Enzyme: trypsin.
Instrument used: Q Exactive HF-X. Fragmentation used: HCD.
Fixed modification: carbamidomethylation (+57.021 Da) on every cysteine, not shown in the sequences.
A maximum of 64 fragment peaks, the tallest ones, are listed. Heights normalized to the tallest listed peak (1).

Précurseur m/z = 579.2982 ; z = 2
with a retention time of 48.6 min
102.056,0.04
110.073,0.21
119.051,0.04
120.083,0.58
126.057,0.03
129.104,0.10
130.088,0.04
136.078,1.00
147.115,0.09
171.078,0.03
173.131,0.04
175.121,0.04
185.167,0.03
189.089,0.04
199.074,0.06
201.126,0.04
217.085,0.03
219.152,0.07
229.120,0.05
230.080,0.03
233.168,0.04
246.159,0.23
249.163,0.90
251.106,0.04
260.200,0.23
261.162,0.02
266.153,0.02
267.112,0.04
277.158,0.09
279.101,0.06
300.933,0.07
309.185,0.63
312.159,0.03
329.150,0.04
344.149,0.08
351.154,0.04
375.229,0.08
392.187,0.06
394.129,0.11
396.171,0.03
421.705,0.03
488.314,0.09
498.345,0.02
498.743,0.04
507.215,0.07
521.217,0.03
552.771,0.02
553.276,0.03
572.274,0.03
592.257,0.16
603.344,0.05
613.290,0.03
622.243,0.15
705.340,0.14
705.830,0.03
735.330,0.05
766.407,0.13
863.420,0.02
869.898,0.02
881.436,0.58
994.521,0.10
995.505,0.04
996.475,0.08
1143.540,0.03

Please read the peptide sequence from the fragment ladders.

For the precursor at m/z 579.2982 in charge state 2+, the neutral mass is 1156.582 Da.

Reading from the C-terminal end, the y series starts at water plus a proton (19.018):
y1 147.115: +128.097 = K
y2 260.200: +113.085 = L/I
y3 375.229: +115.029 = D
y4 488.314: +113.085 = L/I
y5 603.344: +115.030 = D
y6 766.407: +163.063 = Y
y7 881.436: +115.029 = D
y8 994.521: +113.085 = L/I
Between the last y ion and the whole peptide (MH+): 163.07 = Y

The b-ion series, read from the N-terminus, with a start of 1.007 (one proton):
b2 277.158: +276.151 = a gap consistent with L/I + Y
b3 392.187: +115.029 = D

The spectrum is assigned to YIDYDLDIK, calculated mass 1156.565 Da. The steps do not tell L from I, so the letters chosen there are not shown by the ladders.

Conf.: confident, 99%
Interpreted peaks:
- 129.104: y1-H2O
- 130.088: y1-NH3
- 136.078: Y immonium
- 147.115: y1
- 201.126: internal ID-CO
- 229.120: internal ID
- 249.163: a2
- 251.106: internal DY-CO
- 260.200: y2
- 277.158: b2
- 279.101: internal DY
- 344.149: internal DLD
- 375.229: y3
- 392.187: b3
- 394.129: internal DYD
- 488.314: y4
- 507.215: internal IDYD
- 603.344: y5
- 766.407: y6
- 863.420: y7-H2O
- 881.436: y7
- 994.521: y8